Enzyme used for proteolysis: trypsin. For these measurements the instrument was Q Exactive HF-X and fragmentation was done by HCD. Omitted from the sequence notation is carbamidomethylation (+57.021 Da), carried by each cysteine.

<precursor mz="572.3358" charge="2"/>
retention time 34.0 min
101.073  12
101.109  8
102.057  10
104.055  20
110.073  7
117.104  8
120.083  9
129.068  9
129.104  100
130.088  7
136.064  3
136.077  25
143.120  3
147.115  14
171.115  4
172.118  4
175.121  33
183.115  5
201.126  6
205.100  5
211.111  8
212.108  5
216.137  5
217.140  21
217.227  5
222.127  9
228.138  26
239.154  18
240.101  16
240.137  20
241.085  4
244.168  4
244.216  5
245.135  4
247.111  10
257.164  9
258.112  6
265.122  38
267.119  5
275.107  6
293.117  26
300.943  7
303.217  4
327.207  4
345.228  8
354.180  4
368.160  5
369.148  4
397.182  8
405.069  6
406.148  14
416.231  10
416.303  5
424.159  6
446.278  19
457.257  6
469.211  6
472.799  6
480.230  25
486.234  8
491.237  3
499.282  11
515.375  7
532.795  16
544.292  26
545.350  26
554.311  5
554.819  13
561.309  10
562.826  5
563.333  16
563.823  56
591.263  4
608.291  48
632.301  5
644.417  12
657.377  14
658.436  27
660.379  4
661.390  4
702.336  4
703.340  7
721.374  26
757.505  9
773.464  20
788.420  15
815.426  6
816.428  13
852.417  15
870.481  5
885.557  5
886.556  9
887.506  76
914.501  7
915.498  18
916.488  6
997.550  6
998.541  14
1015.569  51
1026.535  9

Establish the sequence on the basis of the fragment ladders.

For precursor m/z 572.3358 and charge 2+: neutral mass 1142.657 Da.

Series: y; read from: C-terminus; start: water plus a proton (19.018):
y1 175.121: +156.103 = R
y3 345.228: +170.107 = perhaps A + V, or G + L/I (order unknown)
y4 446.278: +101.050 = T
y5 545.350: +99.072 = V
y6 658.436: +113.086 = L/I
y7 773.464: +115.028 = D
y8 887.506: +114.042 = N
y9 1015.569: +128.063 = Q
Interval from the last y ion to the full peptide (MH+): 128.10 = K

Stepping through the b ions from the N-terminus, beginning from a proton (1.007):
b2 257.164: +256.157 = perhaps K + Q (order unknown)
b4 486.234: +229.070 = perhaps D + N (order unknown)

The steps fix KQNDLVT[170.107]R, where a mass stands for residues that they leave open. L = Leu or Ile.

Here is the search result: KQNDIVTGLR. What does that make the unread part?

Gap 170.107 -> GL (170.106)
Whole peptide: calculated 1142.641 Da, measured 1142.657.

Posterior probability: 99%
Annotated peaks: 101.073 immonium Q; 101.109 a1; 175.121 y1; 239.154 b2-18; 240.137 b2-17; 257.164 b2; 345.228 y3; 354.180 b3-17; 446.278 y4; 469.211 b4-17; 486.234 b4; 499.282 y9-18(2+); 545.350 y5; 563.333 prec-18(2+); 563.823 prec-17(2+); 658.436 y6; 773.464 y7; 870.481 y8-17; 887.506 y8; 997.550 y9-18; 998.541 y9-17; 1015.569 y9
Another precursor seems to contribute: EYMIQSM[+15.9949]AR, charge 2, m/z 572.77; its peaks: 293.117 b2; 424.159 b3; 480.230 y4; 608.291 y5; 721.374 y6; 852.417 y7